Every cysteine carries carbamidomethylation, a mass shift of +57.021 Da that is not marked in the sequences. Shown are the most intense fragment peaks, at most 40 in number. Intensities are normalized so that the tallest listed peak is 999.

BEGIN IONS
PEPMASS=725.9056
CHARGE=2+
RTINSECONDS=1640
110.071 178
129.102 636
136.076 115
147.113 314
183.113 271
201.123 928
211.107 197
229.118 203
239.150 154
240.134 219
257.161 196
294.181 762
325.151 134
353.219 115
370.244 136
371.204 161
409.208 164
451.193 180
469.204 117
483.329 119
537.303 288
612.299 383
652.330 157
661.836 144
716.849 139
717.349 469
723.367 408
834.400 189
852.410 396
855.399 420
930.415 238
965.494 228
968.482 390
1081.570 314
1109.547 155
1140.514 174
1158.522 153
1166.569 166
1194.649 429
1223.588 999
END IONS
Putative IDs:
  KQLLLGTYYSHK | 99%
Modifications: none; Formula: C68H107N17O18; Monoisotopic mass: 1449.7980 Da; Backbone bonds with an ion: 6 of 11; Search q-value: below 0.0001; Measured neutral mass: 1449.797 Da; Order taken from the database: K1-Q2, G6-Y9, S10-H11
Fragment annotation: 129.102 (y1-H2O), 1194.649 (y10), 855.399 (y7), 968.482 (y8), 1081.570 (y9), 147.113 (y1), 240.134 (b2-NH3), 257.161 (b2), 110.071 (Imm-H), 371.204 (y3), 239.150 (b2-H2O), 370.244 (b3), 483.329 (b4), 353.219 (b3-NH3), 136.076 (Imm-Y)
Likely also present: EVGGGSLEADKDFK (2+), giving 229.118 (b2), 294.181 (y2), 409.208 (y3), 537.303 (y4), 652.330 (y5), 723.367 (y6), 852.410 (y7), 965.494 (y8), 1109.547 (y10), 1158.522 (b12), 1166.569 (y11), 1223.588 (y12)

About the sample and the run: Sample species: Prevotella intermedia ATCC 25611 = DSM 20706. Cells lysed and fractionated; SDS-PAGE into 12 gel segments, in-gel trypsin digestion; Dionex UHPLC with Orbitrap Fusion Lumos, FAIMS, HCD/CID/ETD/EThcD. Experimental condition: strain: ATCC 25611. Peptides were produced with trypsin as the protease. The instrument in this experiment was Orbitrap Fusion Lumos.